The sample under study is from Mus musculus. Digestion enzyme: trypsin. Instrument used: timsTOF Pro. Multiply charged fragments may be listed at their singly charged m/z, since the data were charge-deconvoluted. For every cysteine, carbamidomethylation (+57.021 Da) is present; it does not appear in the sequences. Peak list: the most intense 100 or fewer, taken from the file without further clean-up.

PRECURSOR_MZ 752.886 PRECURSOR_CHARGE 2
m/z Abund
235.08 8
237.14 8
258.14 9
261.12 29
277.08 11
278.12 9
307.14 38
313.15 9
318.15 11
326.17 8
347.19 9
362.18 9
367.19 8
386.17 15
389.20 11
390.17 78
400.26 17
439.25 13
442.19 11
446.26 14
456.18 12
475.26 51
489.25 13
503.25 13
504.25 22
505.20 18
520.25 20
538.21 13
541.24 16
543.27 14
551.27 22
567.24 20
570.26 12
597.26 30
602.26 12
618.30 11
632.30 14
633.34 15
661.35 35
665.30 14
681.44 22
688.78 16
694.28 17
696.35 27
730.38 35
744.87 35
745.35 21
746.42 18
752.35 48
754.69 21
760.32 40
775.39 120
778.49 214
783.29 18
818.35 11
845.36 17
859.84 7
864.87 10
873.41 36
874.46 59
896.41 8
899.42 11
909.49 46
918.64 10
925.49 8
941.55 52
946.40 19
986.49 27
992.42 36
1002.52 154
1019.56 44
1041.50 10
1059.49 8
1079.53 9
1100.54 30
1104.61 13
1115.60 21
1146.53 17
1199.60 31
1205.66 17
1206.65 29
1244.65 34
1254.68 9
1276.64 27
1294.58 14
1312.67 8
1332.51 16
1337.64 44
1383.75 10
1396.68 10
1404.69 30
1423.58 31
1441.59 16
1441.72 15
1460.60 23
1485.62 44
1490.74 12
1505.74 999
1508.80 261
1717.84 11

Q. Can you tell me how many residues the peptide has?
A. Number of residues: 14.

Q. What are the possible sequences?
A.
1) LM(+15.99)EIQVNGGTVAEK - 99%

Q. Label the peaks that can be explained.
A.
- y10, 1002.52
- y8, 775.39
- b3, 390.17
- y9, 874.46
- a4, 475.26
- b6, 730.38
- y7, 661.35
- y12, 1244.65
- b2, 261.12
- y13(2+), 696.35
- y11, 1115.60
- y4, 446.26
- b4-64, 439.25
- b4, 503.25
- b10-18, 1041.50
- a3, 362.18
- y2-18, 258.14
- y3, 347.19
- b3-64, 326.17

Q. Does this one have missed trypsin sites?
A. No missed cleavages.

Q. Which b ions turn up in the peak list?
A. b2, b3, b4 and b6.